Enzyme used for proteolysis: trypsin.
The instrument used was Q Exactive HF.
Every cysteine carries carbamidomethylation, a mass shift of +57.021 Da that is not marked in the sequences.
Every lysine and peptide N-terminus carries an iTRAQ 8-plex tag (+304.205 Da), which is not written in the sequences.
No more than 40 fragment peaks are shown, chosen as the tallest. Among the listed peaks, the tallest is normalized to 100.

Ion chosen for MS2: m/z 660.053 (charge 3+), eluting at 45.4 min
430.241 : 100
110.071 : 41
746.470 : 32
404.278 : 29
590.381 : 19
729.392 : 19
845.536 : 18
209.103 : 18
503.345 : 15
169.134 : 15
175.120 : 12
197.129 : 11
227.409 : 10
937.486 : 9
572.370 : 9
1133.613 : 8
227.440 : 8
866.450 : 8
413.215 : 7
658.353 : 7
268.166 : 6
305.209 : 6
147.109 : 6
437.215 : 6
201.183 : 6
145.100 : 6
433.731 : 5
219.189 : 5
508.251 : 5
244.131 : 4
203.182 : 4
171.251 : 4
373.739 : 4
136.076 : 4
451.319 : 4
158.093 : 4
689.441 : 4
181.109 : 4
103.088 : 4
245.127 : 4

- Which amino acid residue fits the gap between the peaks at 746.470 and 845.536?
  Difference 99.066, in line with valine (V) (residue mass 99.068).

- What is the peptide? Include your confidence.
  1) VVSVGVPVAHALDPASR, 99%

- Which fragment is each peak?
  {"Imm-H": 110.071, "y1-NH3": 158.093, "internal VP-CO": 169.134, "y1": 175.120, "internal AH-CO": 181.109, "internal VP": 197.129, "internal AH": 209.103, "internal SVG": 244.131, "y2-NH3": 245.127, "internal PVA": 268.166, "b1": 404.278, "y4-NH3": 413.215, "y4": 430.241, "y8^2+": 433.731, "internal HALD": 437.215, "b2": 503.345, "b3-H2O": 572.370, "b3": 590.381, "y6": 658.353, "b4": 689.441, "y7": 729.392, "b5": 746.470, "b6": 845.536, "y8": 866.450, "y9": 937.486, "y11": 1133.613}

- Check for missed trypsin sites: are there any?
  The peptide contains none.

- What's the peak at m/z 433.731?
  The annotation at m/z 433.731 is y8^2+, which stands for the last 8 residues (HALDPASR), charge 2+.